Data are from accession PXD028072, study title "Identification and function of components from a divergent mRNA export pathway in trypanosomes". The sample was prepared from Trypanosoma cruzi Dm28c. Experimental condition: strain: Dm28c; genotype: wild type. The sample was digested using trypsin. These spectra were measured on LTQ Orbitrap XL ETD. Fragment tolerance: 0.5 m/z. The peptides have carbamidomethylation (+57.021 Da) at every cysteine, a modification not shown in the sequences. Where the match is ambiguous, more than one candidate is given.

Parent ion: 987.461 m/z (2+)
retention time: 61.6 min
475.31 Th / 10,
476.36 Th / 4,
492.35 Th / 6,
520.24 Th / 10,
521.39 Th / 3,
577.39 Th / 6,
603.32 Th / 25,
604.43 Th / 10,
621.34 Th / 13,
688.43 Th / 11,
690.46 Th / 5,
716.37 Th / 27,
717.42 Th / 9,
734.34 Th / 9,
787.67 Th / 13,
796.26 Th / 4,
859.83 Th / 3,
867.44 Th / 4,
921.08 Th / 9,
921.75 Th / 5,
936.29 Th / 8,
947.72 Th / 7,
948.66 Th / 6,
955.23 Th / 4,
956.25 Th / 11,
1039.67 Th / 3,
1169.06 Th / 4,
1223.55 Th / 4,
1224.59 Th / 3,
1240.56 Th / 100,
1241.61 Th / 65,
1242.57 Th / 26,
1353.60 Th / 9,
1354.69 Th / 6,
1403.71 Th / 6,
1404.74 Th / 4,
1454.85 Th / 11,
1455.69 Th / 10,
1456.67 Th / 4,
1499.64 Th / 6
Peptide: (pyro)-QSALHTIPFENYDWNR
Probability correct: 0.90
Mods: cyclisation to pyroglutamate on the N-terminus; Molecular formula: C90H124N24O27; Calculated monoisotopic mass: 1972.9068 Da; Bonds covered: 5 of 15; Source protein: 3-hydroxy-3-methylglutaryl coenzyme A reductase (TCDM_02105, V5B780); Stretches of unproven order: Q1-H5, P8-E10, N11-D13, W14-R16
Fragment ions: 475.31 = y3, 476.36 = y3 iso1, 492.35 = a5, 520.24 = b5, 521.39 = b5 iso1, 603.32 = b6-18, 604.43 = b6-18 iso1, 621.34 = b6, 716.37 = b7-18, 734.34 = b7, 867.44 = y6, 1223.55 = y9-17, 1224.59 = y9-17 iso1, 1240.56 = y9, 1241.61 = y9 iso1, 1353.60 = y10, 1354.69 = y10 iso1, 1454.85 = y11, 1455.69 = y11 iso1, 1499.64 = b13